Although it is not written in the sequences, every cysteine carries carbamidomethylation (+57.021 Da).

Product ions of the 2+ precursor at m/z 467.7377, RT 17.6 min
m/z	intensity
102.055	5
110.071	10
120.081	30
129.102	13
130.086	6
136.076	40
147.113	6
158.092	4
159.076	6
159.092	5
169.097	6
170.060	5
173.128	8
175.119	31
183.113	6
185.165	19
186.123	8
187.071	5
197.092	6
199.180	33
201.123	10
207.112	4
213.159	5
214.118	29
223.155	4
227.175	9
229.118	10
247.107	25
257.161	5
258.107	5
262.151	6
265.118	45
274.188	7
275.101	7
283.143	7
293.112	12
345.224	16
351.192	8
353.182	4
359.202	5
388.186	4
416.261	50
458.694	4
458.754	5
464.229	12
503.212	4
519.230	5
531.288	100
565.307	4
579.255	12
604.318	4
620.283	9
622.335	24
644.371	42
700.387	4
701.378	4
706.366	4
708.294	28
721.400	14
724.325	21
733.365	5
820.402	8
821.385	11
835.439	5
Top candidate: LLEDMASR
Probability: 99%
Modified residues: none
Chemical formula: C38H67N11O14S
Precursor error: +2.0 ppm
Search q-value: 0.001
Peak labels: 175.12 y1 | 262.15 y2 | 464.23 y4 | 579.26 y5 | 708.29 y6 | 821.39 y7 | 227.18 b2 | 158.09 y1-NH3 | 199.18 a2 | 102.06 Imm-E

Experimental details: This sample is of Arabidopsis thaliana origin. Experimental condition: material: anthers; time: flower stage 12-15; genotype: wild type; extract: anti-FLAG immunoprecipitation. Protein digestion was performed with trypsin. How were the spectra acquired? On LTQ, using HCD.